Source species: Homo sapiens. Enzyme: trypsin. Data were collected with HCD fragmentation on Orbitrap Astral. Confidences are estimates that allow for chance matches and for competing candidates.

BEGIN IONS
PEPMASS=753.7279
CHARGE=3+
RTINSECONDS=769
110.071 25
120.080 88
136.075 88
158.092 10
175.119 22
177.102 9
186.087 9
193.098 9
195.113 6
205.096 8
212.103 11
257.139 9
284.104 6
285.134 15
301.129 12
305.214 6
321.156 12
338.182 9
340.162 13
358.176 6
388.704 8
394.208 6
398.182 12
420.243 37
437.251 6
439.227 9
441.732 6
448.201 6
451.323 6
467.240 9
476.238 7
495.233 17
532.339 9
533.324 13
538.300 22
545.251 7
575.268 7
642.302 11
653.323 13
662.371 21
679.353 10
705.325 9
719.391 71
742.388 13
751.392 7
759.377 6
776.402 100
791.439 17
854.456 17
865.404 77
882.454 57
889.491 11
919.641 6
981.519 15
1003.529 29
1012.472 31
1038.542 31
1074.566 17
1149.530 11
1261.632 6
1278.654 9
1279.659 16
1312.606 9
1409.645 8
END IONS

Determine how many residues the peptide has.
The peptide is 17 residues long.

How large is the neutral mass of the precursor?
2258.162 Da. Working: subtract the proton mass 1.00728 from the m/z, then multiply by 3.

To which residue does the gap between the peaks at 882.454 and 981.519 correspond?
The match is valine (V): gap 99.065, residue mass 99.068.

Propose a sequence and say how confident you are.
{"(tmtpro)-N(deam)LEGYVGFANLPNQVYR": 0.99}

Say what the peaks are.
175.119 is y1; 338.182 is y2; 437.251 is y3; 679.353 is y5; 776.402 is y6; 388.704 is y6++; 889.491 is y7; 1003.529 is y8; 1074.566 is y9; 1278.654 is y11; 420.243 is b1; 533.324 is b2; 662.371 is b3; 719.391 is b4; 882.454 is b5; 981.519 is b6; 1038.542 is b7; 158.092 is y1-NH3; 321.156 is y2-NH3; 759.377 is y6-NH3; 1261.632 is y11-NH3; 854.456 is a5; 177.102 is internal GF-CO; 186.087 is internal AN; 205.096 is internal GF; 212.103 is internal PN; 340.162 is internal PNQ; 439.227 is internal NLPN; 120.080 is imm(F); 136.075 is imm(Y); 305.214 is tag ion